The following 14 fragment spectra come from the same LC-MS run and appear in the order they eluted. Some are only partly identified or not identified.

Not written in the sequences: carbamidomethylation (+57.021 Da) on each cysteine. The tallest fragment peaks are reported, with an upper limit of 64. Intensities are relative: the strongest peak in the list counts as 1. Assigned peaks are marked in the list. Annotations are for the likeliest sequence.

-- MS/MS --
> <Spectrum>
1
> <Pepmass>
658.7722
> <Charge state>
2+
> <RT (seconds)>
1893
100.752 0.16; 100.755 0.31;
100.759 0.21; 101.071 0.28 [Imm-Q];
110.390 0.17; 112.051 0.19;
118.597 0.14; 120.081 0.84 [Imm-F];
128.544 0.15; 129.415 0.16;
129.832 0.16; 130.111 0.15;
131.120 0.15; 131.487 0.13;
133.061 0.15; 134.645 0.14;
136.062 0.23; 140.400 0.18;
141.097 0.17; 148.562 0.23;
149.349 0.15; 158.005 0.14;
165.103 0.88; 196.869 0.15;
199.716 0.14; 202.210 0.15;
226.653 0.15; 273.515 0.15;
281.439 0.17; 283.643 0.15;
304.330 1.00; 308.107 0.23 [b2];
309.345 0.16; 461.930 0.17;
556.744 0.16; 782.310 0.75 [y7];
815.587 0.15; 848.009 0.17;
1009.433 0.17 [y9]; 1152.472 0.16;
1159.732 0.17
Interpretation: FCQVTCDSGSR
Probability: 60%
Other candidates: other, 40%

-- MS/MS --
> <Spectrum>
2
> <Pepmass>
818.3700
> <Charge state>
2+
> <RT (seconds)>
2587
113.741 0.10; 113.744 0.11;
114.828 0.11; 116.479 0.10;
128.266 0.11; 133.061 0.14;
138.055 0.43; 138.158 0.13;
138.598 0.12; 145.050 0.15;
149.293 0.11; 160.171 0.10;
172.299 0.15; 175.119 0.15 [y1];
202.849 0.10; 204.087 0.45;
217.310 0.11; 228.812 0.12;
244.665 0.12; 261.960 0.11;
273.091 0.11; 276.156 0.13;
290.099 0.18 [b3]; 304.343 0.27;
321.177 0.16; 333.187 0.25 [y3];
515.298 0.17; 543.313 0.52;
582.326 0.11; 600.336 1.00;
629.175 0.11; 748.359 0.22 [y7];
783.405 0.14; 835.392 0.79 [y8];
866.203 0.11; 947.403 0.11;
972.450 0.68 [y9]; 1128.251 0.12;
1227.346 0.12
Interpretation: SSDFNIHSSVNDASR
Probability: 90%

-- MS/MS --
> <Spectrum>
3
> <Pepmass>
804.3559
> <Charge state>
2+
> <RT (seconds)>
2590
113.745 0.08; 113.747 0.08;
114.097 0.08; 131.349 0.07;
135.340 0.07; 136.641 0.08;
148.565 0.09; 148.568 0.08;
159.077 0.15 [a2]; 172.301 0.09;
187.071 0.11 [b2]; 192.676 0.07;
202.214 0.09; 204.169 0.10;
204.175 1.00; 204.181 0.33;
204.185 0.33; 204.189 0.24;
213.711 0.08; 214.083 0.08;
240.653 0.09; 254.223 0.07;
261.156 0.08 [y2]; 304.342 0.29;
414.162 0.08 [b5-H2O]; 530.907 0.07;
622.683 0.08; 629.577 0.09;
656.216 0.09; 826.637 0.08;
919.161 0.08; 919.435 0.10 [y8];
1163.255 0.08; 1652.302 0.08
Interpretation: DASSAQELDDSDLNK
Probability: 60%
Other candidates: other, 40%

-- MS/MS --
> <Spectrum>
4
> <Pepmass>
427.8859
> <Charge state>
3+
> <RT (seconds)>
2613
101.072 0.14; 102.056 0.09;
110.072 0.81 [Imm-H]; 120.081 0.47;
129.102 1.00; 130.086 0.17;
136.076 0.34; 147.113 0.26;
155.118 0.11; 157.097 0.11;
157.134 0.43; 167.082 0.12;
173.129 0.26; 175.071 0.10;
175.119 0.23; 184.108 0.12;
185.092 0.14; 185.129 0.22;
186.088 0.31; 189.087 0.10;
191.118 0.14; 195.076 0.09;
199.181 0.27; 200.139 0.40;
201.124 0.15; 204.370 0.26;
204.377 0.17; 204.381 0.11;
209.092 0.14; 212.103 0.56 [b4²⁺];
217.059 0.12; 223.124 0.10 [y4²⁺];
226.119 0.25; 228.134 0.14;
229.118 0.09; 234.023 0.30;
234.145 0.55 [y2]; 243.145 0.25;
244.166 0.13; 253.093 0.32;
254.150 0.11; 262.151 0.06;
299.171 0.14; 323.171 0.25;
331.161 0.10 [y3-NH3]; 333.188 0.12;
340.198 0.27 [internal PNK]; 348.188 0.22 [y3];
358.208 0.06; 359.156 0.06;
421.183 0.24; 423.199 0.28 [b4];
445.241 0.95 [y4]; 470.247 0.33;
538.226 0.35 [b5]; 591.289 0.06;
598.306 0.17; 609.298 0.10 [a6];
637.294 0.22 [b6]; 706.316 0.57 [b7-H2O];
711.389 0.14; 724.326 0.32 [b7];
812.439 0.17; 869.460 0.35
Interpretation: DGIHDVSIPNKS
Probability: 98%
Probable co-eluting peptide: IANLGTLQHASR, charge 3, m/z 427.57; its peaks: 175.119 y1, 185.129 b2, 262.151 y2, 299.171 b3, 333.188 y3, 470.247 y4, 598.306 y5, 711.389 y6, 812.439 y7, 869.460 y8

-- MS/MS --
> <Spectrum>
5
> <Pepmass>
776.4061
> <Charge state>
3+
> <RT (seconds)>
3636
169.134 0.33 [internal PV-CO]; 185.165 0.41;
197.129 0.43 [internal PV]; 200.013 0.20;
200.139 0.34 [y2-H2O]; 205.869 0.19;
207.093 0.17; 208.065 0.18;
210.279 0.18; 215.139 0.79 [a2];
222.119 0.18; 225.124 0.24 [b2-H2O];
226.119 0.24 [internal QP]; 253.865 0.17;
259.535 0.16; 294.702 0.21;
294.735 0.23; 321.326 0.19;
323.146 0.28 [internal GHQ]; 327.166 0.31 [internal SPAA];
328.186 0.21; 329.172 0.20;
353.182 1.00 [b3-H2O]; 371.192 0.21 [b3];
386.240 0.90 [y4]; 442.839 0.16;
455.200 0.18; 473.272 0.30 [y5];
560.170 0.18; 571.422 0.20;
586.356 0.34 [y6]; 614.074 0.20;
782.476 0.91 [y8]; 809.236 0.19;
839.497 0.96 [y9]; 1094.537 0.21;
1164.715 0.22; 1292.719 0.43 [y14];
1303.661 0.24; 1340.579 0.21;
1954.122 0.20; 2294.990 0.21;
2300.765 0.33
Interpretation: ELQVNEGHQPGADLGPVISPAAK
Probability: 90%

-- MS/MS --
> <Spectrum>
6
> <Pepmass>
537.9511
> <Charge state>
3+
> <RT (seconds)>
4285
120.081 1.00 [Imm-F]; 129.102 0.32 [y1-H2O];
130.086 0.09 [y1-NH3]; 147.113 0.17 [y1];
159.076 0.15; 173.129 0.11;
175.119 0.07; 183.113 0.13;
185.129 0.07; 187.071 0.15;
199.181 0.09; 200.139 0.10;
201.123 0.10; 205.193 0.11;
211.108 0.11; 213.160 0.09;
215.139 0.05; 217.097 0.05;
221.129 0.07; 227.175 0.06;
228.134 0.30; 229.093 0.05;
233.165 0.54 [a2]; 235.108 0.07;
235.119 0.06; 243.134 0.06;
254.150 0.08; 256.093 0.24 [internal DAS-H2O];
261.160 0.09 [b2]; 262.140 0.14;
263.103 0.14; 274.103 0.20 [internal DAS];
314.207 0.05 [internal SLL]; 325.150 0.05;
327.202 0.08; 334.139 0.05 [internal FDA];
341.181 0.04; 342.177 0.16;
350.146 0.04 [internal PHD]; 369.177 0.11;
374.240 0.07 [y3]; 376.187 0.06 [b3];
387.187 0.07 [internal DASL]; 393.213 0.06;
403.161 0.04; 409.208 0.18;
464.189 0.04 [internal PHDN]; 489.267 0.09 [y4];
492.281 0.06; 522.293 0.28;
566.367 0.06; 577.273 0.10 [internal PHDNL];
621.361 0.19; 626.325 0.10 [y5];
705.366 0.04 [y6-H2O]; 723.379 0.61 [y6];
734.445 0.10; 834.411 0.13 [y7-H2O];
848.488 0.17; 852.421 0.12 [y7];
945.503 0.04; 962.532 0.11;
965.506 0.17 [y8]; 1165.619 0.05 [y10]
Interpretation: IFDASLLEPHDNLK
Probability: 99%

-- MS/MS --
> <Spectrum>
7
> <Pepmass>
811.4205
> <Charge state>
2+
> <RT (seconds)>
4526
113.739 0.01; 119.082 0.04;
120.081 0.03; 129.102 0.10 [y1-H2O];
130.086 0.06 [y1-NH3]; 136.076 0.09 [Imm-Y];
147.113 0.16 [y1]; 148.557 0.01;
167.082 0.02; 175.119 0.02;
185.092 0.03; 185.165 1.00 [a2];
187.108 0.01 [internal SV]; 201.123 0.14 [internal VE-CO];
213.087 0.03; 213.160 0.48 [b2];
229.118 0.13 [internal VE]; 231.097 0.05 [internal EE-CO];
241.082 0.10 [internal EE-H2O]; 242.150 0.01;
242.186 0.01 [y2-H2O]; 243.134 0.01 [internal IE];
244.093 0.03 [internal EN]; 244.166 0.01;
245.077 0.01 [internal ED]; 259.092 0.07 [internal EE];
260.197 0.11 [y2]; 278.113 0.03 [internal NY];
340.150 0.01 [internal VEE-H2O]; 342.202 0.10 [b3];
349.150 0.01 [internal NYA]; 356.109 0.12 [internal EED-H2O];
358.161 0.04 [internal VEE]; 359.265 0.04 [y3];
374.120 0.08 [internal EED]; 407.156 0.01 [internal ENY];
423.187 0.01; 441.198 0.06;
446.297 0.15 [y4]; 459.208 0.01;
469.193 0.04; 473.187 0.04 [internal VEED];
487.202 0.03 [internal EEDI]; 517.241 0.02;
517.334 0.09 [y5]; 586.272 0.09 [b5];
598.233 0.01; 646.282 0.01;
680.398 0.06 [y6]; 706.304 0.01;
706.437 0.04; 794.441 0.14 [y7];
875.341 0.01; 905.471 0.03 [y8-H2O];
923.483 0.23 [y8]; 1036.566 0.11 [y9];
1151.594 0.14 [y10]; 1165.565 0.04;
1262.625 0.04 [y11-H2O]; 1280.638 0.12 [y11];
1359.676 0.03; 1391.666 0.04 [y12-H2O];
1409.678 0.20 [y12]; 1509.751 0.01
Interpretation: IVEEDIENYASVIK
Probability: 99%

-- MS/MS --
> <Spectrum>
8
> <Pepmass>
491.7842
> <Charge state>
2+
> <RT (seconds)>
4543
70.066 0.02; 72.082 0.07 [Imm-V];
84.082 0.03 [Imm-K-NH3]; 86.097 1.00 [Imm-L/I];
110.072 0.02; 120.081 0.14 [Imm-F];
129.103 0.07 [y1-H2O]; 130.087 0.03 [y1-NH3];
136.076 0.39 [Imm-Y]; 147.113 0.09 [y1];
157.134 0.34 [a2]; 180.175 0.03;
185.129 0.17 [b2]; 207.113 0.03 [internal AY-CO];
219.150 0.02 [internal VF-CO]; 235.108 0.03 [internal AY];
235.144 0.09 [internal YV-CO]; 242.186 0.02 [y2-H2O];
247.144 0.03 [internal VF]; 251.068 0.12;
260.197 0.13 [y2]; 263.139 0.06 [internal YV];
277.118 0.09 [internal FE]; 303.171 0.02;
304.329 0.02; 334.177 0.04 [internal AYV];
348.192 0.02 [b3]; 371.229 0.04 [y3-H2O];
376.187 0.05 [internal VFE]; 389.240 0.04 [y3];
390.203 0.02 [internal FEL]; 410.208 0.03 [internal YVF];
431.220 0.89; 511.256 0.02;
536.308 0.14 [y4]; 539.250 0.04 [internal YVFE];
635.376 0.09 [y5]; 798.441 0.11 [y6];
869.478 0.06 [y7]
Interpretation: LAYVFELK
Probability: 99%

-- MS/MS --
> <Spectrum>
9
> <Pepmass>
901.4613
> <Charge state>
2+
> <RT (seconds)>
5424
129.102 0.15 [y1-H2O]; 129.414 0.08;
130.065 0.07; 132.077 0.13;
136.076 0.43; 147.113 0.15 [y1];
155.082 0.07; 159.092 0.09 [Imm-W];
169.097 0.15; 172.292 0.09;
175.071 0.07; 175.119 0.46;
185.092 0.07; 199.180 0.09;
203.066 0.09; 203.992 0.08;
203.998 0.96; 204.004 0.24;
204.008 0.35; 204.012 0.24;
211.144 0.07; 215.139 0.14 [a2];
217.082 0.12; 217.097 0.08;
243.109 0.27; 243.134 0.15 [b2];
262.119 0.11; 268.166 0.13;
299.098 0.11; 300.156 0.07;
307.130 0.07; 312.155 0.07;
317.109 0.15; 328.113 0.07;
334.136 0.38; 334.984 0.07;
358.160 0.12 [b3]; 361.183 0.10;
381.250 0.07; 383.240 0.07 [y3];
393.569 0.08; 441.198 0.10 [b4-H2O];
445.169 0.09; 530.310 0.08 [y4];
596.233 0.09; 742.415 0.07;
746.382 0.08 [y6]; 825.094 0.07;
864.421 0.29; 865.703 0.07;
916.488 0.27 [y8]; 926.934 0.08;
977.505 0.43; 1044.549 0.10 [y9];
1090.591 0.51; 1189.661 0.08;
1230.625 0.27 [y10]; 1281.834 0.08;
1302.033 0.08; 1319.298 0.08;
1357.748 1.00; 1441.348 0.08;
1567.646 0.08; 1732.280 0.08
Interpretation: LEDTLWQGLTDFHVK
Probability: 99%

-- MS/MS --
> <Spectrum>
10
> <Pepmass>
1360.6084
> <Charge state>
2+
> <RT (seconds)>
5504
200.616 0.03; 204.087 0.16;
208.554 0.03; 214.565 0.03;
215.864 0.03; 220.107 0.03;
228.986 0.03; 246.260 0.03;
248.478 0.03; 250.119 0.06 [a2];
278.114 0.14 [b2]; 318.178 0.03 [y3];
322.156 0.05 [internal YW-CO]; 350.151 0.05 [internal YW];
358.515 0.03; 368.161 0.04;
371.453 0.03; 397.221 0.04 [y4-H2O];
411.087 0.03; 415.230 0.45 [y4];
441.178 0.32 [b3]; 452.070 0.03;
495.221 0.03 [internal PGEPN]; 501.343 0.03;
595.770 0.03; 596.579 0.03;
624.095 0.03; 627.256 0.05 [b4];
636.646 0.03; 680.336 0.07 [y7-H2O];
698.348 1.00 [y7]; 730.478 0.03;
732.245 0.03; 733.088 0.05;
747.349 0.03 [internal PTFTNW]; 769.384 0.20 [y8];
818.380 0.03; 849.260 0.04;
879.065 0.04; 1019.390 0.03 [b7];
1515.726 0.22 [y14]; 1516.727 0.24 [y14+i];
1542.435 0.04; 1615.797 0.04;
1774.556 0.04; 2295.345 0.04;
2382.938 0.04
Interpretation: NYYWYDNSVPTFTNWAPGEPNGK
Probability: 90%

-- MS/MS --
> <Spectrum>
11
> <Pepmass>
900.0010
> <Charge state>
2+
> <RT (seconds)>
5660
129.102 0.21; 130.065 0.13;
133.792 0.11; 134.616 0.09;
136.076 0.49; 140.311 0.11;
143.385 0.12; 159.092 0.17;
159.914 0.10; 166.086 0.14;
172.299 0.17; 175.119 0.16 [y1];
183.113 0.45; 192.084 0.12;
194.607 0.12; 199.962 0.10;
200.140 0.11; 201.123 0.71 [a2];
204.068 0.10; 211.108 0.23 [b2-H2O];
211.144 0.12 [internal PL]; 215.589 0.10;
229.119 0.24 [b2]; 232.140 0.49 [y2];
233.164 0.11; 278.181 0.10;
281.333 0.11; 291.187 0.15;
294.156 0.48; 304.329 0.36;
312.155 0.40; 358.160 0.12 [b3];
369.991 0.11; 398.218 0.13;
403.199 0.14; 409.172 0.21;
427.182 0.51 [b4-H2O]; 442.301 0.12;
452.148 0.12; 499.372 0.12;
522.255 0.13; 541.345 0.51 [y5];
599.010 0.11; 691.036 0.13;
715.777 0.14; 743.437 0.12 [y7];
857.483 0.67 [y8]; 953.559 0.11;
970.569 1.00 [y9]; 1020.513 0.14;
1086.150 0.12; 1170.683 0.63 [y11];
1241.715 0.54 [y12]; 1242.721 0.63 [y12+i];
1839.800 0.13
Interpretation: EVESIASILNTTPLVGR
Probability: 99%

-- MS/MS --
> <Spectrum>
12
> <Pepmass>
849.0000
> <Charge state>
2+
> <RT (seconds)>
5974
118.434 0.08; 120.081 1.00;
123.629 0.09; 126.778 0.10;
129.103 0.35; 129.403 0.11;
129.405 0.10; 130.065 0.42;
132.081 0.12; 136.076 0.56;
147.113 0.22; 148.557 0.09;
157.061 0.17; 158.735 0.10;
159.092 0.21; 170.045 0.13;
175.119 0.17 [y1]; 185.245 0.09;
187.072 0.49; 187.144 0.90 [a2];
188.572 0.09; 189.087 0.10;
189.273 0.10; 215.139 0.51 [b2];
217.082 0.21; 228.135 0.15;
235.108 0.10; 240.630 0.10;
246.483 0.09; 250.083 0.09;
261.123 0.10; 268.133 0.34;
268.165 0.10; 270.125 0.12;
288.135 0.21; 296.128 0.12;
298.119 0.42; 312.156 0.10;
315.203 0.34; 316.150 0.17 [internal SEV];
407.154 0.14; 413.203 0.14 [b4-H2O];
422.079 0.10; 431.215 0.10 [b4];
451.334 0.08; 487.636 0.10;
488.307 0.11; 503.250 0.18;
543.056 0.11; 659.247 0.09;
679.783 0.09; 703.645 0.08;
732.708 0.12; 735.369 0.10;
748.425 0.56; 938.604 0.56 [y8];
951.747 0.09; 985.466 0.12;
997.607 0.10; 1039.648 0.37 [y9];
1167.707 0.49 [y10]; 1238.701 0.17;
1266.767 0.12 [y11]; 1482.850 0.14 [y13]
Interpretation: TLSEVQTPILLVLDR
Probability: 90%

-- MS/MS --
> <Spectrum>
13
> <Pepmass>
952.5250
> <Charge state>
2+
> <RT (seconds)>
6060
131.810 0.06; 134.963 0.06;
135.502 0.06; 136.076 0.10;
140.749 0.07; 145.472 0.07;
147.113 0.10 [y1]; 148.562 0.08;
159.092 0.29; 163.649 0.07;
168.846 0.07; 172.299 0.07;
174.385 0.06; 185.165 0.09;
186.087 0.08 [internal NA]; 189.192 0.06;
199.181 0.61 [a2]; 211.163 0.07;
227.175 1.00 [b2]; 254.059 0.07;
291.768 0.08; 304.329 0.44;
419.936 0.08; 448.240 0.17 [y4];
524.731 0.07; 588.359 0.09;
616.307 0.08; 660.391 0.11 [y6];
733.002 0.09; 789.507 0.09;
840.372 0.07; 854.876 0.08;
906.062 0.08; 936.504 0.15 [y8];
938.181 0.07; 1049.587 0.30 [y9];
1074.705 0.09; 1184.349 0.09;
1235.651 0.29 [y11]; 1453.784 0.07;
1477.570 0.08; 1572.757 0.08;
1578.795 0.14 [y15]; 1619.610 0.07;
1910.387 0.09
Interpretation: ILVGTNAGEIFEVLATEK
Probability: 90%

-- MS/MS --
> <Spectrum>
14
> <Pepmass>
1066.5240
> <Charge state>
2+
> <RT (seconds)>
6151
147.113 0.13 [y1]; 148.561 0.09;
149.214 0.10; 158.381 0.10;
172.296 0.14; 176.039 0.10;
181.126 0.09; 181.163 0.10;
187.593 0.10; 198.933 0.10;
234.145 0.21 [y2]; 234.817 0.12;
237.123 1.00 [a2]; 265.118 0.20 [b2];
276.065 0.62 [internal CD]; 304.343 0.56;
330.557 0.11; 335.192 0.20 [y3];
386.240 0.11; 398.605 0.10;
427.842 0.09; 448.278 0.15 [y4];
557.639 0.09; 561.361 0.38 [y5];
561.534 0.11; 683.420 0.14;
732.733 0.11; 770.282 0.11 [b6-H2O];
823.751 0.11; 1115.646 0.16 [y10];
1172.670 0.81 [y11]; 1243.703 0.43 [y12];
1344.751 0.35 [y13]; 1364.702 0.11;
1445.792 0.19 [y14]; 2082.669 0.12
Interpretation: TYCDFTTAGGPWTLLLTSK
Probability: 99%

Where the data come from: Enzymatic digestion was performed using trypsin. Instrument for these spectra: Q Exactive.